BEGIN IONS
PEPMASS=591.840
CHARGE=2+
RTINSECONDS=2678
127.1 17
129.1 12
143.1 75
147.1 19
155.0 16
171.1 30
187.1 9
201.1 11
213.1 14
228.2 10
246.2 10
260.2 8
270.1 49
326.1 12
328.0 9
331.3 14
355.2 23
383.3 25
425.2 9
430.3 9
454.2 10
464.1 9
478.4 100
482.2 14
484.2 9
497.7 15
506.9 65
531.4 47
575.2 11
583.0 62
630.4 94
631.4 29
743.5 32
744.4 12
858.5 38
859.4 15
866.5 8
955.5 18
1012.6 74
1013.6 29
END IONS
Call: GIGPDIVAEALK - confident, 99%
Modifications: none
Calculated monoisotopic mass: 1181.6656 Da
Share of listed intensity explained: 73%
Bond coverage: 9 of 11
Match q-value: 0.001
Source protein: 3-isopropylmalate dehydrogenase (leuB, B8I4G2)
Location: 12-23
Organism: Ruminiclostridium cellulolyticum
Specificity: one end was not made by the enzyme
Assigned peaks: y1 +K at 147.1, y2 +L at 260.2, y3 +A at 331.3, y5 +AE at 531.4, y6 +V at 630.4, y7 +I at 743.5, y8 +D at 858.5, y9 +P at 955.5, y9(2+) at 478.4, y10 +G at 1012.6, y10(2+) at 506.9, b2 +GI at 171.1, b3 +G at 228.2, y1-H2O at 129.1, a2 at 143.1, precursor-H2O(2+) at 583.0, y6+i at 631.4, y7+i at 744.4, y8+i at 859.4, y10+i at 1013.6

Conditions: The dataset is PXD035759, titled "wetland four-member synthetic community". Experimental condition: organism: Ruminiclostridium cellulolyticum + Desulfovibrio vulgaris + Methanospirillum hungatei + Methanosaeta concilii; strain: H10 + Hildenborough + JF-1 + GP6; material: cells (quad-culture cell pellet); medium: modified VM medium with 10 g/L cellulose. The digest was prepared with trypsin. These are HCD spectra acquired on LTQ Orbitrap Elite. Fragment m/z values are accurate only to about 0.5.